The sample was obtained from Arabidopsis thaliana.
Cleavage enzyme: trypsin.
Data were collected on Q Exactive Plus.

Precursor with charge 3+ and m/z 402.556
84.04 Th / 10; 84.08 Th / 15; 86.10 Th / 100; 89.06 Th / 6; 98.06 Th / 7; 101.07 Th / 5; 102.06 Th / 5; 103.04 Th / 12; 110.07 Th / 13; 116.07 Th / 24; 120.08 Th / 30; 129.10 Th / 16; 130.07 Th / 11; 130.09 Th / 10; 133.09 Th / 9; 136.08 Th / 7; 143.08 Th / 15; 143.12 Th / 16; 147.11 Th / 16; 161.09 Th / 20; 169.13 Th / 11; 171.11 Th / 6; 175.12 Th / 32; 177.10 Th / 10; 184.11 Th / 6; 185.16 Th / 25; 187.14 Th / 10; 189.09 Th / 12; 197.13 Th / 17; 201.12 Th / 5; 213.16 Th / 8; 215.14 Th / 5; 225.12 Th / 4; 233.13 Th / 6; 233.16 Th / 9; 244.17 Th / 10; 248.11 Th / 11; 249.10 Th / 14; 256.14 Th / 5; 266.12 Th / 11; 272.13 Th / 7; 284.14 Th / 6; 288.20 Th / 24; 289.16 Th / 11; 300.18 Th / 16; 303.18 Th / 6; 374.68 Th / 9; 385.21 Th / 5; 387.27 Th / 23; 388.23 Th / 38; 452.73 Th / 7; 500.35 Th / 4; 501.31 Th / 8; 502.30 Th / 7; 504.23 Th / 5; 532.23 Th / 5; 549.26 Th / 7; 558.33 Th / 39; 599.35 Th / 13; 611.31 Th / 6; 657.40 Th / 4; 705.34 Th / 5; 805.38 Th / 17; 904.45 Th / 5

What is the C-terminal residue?
That is arginine (R).

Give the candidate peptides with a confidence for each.
QHPWVGIVNR - confident

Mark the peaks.
84.04 is immonium Q-NH3, 86.10 is immonium L/I, 101.07 is a1, 110.07 is immonium H, 175.12 is y1, 248.11 is b2-H2O, 249.10 is b2-NH3, 266.12 is b2, 272.13 is y2-NH3, 289.16 is y2, 388.23 is y3, 501.31 is y4, 532.23 is b4-NH3, 549.26 is b4, 558.33 is y5, 657.40 is y6, 705.34 is b6

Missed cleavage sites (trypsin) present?
Zero.

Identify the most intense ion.
The signal at m/z 86.10 is annotated immonium L/I: the immonium ion of leucine or isoleucine.

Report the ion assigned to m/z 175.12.
Ion y1 is the peak at m/z 175.12: the last residue (R), charge 1+.

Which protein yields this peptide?
Phragmoplastin DRP1C (DRP1C, Q8LF21), residues 235 to 244; number of other genes with the same peptide: 3.